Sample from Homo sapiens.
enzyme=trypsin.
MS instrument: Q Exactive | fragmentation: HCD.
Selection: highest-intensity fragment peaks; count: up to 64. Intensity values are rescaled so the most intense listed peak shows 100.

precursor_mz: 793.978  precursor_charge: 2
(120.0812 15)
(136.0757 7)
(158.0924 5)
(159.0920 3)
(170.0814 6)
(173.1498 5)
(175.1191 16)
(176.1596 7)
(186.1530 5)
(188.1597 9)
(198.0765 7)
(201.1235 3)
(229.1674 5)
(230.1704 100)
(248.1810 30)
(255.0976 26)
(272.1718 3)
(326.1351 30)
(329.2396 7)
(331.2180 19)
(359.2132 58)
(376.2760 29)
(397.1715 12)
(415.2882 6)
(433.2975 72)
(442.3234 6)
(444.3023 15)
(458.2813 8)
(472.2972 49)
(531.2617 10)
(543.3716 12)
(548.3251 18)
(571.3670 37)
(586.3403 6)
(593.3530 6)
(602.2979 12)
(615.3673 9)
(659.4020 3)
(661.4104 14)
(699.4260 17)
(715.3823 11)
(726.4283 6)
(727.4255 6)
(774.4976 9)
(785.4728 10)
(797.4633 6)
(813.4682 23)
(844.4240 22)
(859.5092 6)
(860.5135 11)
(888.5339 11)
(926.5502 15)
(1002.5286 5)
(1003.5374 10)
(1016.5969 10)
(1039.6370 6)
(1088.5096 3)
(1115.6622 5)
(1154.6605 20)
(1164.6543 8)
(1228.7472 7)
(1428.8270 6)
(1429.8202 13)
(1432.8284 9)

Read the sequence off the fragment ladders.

Precursor neutral mass is 1585.941 Da (m/z 793.978, charge state 2+).

Starting from water plus a proton (19.018), the y series reads from the C-terminus:
y1 376.2760: +357.2582 = K(+229.16)
y2 433.2975: +57.0215 = G
y3 548.3251: +115.0276 = D
y4 661.4104: +113.0853 = L/I
y5 774.4976: +113.0872 = L/I
y6 888.5339: +114.0363 = N
y7 1016.5969: +128.0630 = Q
y8 1115.6622: +99.0653 = V
y9 1228.7472: +113.0850 = L/I
The gap from the last y ion to the whole peptide (MH+) is 358.20, which corresponds to E with the terminal +229.16

For the b series, read from the N-terminus and start from a proton (1.007):
b1 359.2132: +358.2059 = E with the terminal +229.16
b2 472.2972: +113.0840 = L/I
b3 571.3670: +99.0698 = V
b4 699.4260: +128.0590 = Q
b5 813.4682: +114.0422 = N
b6 926.5502: +113.0820 = L/I
b7 1039.6370: +113.0868 = L/I
b8 1154.6605: +115.0235 = D
How far from the last b ion to MH+ minus water? 414.28 = tentatively G + K(+229.16), order unknown

The match is [TMT6plex]-ELVQNLLDGK[TMT6plex] (calculated mass 1585.945 Da). The masses do not tell L from I, so that choice is not read from the ladders.

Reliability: high, 99%
Marked peaks: 230.1704 cleaved tag; 331.2180 a(1); 359.2132 b(1); 376.2760 y(1); 415.2882 y(2)-H2O; 433.2975 y(2); 444.3023 a(2); 472.2972 b(2); 543.3716 a(3); 548.3251 y(3); 571.3670 b(3); 661.4104 y(4); 699.4260 b(4); 774.4976 y(5); 785.4728 p-NH3++; 813.4682 b(5); 888.5339 y(6); 926.5502 b(6); 1016.5969 y(7); 1039.6370 b(7); 1115.6622 y(8); 1154.6605 b(8); 1228.7472 y(9)